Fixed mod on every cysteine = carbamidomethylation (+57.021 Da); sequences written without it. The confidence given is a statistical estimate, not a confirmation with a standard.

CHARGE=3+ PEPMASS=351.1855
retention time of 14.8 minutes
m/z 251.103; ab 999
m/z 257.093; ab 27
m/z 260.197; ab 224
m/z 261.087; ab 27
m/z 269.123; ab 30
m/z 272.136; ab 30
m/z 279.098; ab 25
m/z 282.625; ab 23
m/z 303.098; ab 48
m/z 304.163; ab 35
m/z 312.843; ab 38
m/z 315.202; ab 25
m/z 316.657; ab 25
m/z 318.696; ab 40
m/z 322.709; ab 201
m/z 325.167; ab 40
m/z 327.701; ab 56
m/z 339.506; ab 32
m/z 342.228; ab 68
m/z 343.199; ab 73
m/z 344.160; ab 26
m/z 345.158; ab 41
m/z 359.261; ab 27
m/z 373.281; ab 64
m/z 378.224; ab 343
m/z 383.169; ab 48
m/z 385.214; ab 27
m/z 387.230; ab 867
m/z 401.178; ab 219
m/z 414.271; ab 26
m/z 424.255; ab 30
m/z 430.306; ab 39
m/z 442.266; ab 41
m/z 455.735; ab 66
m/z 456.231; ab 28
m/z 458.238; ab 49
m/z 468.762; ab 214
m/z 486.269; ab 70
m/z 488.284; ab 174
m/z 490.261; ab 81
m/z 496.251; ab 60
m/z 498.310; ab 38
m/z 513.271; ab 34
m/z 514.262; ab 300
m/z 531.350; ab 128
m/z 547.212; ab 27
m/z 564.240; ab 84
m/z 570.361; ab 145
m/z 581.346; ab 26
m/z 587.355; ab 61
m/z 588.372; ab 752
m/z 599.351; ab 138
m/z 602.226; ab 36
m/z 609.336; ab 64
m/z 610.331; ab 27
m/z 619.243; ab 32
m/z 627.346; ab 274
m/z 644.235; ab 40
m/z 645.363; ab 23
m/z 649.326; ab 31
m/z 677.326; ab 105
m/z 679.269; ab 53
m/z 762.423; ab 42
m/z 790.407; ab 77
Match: DYERDIIK - 0.99
Molecular formula: C46H74N12O16
Calculated monoisotopic mass: 1050.5346 Da
Mass error: +0.1 ppm
Matched intensity: 53%
Cleavages seen: 6 of 7
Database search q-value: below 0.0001
Source protein: FHA domain/TonB domain protein (MXAN_4867, Q1D2U8)
Observed mass: 1050.535 Da
Residues whose order the peaks leave open: I7-K8
Annotation:
* 251.103 = a2+
* 260.197 = y2+
* 261.087 = b2-H2O+
* 272.136 = int. RD
* 279.098 = b2+
* 282.625 = b4++
* 312.843 = y7+++
* 322.709 = y5++
* 373.281 = y3+
* 378.224 = y6-H2O++
* 383.169 = int. ERD-H2O
* 387.230 = y6++
* 401.178 = int. ERD
* 468.762 = y7++
* 514.262 = int. ERDI
* 547.212 = b4-NH3+
* 564.240 = b4+
* 679.269 = b5+

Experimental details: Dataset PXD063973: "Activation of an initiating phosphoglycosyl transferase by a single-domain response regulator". This one is from Myxococcus xanthus DK 1622. Recorded for this sample: strain: DK1622 background; material: cells. The peptides result from digestion with trypsin. These are HCD spectra acquired on Orbitrap Exploris 480.